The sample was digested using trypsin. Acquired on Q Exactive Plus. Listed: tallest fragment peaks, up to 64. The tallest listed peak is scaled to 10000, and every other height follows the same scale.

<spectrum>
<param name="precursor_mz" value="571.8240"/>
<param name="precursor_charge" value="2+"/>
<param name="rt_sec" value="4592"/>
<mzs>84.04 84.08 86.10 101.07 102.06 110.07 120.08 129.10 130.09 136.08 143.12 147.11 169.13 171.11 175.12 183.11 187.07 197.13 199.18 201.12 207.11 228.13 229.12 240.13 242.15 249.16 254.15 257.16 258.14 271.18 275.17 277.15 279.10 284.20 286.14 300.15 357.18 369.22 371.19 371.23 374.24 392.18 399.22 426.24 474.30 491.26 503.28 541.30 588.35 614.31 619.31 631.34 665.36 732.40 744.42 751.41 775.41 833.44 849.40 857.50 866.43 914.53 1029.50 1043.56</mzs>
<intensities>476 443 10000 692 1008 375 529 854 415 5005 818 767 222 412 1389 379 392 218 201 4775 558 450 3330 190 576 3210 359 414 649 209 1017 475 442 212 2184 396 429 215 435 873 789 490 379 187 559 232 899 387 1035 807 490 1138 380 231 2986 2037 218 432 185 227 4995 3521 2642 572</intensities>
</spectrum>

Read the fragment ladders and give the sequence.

Precursor m/z = 571.8240, charge = 2+, neutral mass = 1141.633 Da.

From the C-terminus, the y series, with water plus one proton (19.018) as its origin:
y1 147.11: +128.09 = K
y2 275.17: +128.06 = Q
y3 374.24: +99.07 = V
y4 503.28: +129.04 = E
y5 631.34: +128.06 = Q
y6 744.42: +113.08 = L/I
y7 857.50: +113.08 = L/I
y8 914.53: +57.03 = G
Delta mass, final y ion to intact peptide (MH+): 228.11 = a gap (could be D + L/I, or E + V, or M + P, in either order)

The b ions, taken from the N-terminus, build up from a proton (1.007):
b2 229.12: +228.11 = a gap (could be D + L/I, or E + V, or M + P, in either order)
b3 286.14: +57.02 = G
b4 399.22: +113.08 = L/I

That gives <gap 228.11>GLLQEVQK; these steps do not settle the rest. Any L could be I.

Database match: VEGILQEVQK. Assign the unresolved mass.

Gap 228.11 -> VE (228.111)
Its calculated mass is 1141.634 Da, and the precursor gives 1141.633.

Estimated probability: 0.99
Explained peaks:
m/z 86.10: immonium L/I
m/z 201.12: a2
m/z 914.53: y8
m/z 229.12: b2
m/z 744.42: y6
m/z 286.14: b3
m/z 631.34: y5
m/z 275.17: y2
m/z 102.06: immonium E
m/z 503.28: y4
m/z 371.23: a4
m/z 129.10: y1-H2O
m/z 143.12: int(GI-CO)
m/z 614.31: y5-NH3
m/z 374.24: y3
m/z 147.11: y1
m/z 101.07: immonium Q
m/z 258.14: a3
m/z 242.15: int(LQ)
m/z 84.04: immonium E-H2O
m/z 228.13: int(VQ)
m/z 84.08: immonium K-NH3
m/z 371.19: int(LQE)
m/z 357.18: int(QEV)
m/z 130.09: y1-NH3
m/z 257.16: y2-H2O
m/z 171.11: int(GI)
m/z 300.15: int(EGI)
m/z 187.07: int(EG)
m/z 399.22: b4
m/z 857.50: y7
m/z 284.20: int(GIL)
Apparently also in the isolation window: IYDYNSVIR, 2+, precursor 571.80. Ions: y1 175.12, b2 277.15, b3 392.18, y4 474.30, y5 588.35, y6 751.41, y7 866.43, y8 1029.50